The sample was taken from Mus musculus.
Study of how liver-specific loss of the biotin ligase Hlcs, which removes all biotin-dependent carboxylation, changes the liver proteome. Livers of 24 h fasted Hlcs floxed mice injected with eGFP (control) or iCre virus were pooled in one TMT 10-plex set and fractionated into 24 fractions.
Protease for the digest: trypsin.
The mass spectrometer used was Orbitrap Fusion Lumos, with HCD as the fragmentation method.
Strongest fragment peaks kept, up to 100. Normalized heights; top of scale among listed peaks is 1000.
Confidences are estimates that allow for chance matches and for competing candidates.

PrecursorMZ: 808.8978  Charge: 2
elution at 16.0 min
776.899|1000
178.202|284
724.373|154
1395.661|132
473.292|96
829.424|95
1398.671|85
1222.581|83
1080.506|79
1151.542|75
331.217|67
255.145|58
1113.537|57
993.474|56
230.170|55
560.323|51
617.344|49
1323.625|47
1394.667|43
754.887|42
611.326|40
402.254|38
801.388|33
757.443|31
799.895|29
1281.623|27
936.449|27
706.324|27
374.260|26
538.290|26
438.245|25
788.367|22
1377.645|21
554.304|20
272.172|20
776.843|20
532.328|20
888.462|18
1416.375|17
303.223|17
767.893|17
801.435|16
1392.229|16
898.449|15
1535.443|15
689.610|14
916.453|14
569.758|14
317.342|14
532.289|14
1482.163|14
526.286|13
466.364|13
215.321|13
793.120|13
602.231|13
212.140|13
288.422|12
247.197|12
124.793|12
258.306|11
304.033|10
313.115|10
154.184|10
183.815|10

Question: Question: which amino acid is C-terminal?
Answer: R = arginine.

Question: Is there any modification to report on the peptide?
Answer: Yes - a TMT 6/10/11-plex tag on the N-terminus and oxidation on M9.

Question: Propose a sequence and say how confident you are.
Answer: (tmt)-TAASGPDSM(ox)GGPAPR, very strong, 99%

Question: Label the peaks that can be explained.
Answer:
ion	m/z
cleaved tag	230.170
y2-NH3	255.145
y2	272.172
a1	303.223
b1	331.217
a2	374.260
b2	402.254
b3	473.292
a4	532.328
y6	554.304
b4	560.323
b5	617.344
y8-CH4SO	724.373
parent-CH4SO++	776.899
y8	788.367
parent-H2O++	799.895
b7	829.424
a8	888.462
b8-H2O	898.449
b8	916.453
y10-CH4SO	936.449
y11-CH4SO	993.474
y12-CH4SO	1080.506
b11-CH4SO	1113.537
y13-CH4SO	1151.542
y14-CH4SO	1222.581
b13-CH4SO	1281.623